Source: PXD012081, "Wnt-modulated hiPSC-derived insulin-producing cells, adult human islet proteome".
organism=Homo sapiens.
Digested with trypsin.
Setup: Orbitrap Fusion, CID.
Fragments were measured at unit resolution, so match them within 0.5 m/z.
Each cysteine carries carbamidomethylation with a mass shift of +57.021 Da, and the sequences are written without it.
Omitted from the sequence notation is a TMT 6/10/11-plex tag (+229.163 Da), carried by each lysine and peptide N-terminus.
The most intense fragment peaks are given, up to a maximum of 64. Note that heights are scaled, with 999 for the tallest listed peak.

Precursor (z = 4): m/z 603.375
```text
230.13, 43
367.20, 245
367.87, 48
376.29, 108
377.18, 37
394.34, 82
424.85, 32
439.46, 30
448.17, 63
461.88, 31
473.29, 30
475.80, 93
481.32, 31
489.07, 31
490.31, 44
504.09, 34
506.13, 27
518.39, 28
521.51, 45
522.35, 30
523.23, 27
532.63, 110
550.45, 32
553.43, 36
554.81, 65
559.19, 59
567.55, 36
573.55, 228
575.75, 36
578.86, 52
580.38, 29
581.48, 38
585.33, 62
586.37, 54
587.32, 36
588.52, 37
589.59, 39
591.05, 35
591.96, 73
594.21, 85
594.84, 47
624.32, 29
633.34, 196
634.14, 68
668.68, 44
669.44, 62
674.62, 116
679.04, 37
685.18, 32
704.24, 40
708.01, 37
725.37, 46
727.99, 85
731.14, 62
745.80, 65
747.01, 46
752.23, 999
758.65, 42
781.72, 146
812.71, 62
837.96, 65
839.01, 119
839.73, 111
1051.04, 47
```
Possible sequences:
1) AKEYLSDALLDKK [very strong, 99%]
PTMs: only the fixed ones | Formula: C99[13C]16H192N20[15N]4O30 | Backbone bonds with an ion: 7 of 12 | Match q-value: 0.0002 | Observed mass: 2409.471 Da | Stretches of unproven order: A1-E3, S6-D7, A8-L10
Annotated peaks:
  367.20 y2++
  376.29 y1
  377.18 y1 iso1
  394.34 b3++
  475.80 b4++
  532.63 b5++
  573.55 y6++
  633.34 b7++
  674.62 y8++
  731.14 y9++
  781.72 b10++
  812.71 y10++
  839.73 b11++